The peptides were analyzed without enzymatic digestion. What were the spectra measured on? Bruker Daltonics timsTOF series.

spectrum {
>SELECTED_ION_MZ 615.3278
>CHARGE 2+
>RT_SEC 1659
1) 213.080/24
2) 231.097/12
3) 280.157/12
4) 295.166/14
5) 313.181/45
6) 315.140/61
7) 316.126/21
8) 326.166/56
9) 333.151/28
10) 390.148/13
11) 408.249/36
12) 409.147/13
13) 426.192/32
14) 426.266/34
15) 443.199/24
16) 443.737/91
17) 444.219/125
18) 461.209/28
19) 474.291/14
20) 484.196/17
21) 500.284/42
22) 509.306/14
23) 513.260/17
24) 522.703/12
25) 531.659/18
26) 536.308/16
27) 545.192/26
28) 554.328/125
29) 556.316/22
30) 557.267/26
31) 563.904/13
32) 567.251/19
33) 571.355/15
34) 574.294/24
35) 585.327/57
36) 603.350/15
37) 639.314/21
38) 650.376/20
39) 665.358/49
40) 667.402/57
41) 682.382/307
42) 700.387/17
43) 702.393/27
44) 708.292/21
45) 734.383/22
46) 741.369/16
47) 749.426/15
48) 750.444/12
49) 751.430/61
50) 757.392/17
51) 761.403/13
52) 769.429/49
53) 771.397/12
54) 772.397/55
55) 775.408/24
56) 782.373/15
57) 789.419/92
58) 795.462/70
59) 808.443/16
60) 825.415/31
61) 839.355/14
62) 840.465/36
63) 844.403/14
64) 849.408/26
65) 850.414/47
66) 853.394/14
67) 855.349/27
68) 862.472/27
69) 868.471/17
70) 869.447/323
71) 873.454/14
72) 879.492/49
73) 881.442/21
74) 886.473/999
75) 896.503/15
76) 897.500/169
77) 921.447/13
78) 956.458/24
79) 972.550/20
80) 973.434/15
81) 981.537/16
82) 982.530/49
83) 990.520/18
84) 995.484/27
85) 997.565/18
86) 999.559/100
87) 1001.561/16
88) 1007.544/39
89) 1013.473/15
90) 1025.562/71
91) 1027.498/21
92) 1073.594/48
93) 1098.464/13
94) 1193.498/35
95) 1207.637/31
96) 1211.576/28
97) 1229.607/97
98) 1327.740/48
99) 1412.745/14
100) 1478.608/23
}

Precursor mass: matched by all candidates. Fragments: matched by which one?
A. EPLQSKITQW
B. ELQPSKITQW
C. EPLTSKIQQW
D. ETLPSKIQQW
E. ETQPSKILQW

Answer: D
The number of matched b and y ions is 3 for A, 3 for B, 8 for C, 13 for D and 6 for E.

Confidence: 0.99
Explained peaks:
- y7, 886.473
- y7-NH3, 869.447
- internal-PSKIQQ, 682.382
- b8, 897.500
- internal-PSKIQ, 554.328
- y8, 999.559
- y6, 789.419
- y7^2, 443.737
- b9, 1025.562
- b7-H2O, 751.430
- y2-H2O, 315.140
- b3-H2O, 326.166
- y6-NH3, 772.397
- b7, 769.429
- b8-H2O, 879.492
- y8-NH3, 982.530
- internal-PSK, 313.181
- y8^2, 500.284
- b9-H2O, 1007.544
- internal-LPSK, 426.266
- y3, 461.209
- y2, 333.151
- y5, 702.393
- y4-NH3, 557.267
- y4, 574.294
- b2-H2O, 213.080
- y3-H2O, 443.199
- y2-NH3, 316.126
- b6-NH3, 639.314
- a9, 997.565
- y7-H2O, 868.471
- y8-H2O, 981.537
- b2, 231.097
- y6-H2O, 771.397